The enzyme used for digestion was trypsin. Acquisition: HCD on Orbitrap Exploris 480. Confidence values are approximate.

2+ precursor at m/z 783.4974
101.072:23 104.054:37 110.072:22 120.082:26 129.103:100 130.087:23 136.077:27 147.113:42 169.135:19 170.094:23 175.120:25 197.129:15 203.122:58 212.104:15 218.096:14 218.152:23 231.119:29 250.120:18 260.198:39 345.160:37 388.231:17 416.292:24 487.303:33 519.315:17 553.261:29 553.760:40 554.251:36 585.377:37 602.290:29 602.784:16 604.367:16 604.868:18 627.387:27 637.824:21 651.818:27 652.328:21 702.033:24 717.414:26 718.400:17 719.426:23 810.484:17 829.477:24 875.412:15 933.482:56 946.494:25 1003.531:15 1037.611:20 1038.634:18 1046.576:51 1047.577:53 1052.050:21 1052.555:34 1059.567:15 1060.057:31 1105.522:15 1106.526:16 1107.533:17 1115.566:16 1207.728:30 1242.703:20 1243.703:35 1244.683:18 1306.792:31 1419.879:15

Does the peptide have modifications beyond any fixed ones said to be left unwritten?
None to report.

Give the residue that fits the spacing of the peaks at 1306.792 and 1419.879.
Spacing 113.087 -> leucine or isoleucine (L/I), residue mass 113.084.

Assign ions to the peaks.
y1 +K (147.113) | y2 +L (260.198) | y4 +GV (416.292) | b5 (585.377) | b7 +PQ (810.484) | b9 +LN (1037.611) | b9^2 (519.315) | b11 +IG (1207.728) | b11^2 (604.367) | b12 +V (1306.792) | b13 +L (1419.879) | y1-H2O (129.103) | y1-NH3 (130.087) | imm Q (101.072) | b11^2 isotope (604.868)

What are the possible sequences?
TRLTLPQLNIGVLK
Estimated confidence: firm
Likely also present: MVNIAMHGHNPVLSEMVVAAAR (3+), giving y1 (175.120) | b2 (231.119) | b3 (345.160) | y4 (388.231) | y5 (487.303) | y7 (717.414) | y10 (1046.576) | y12 (1242.703)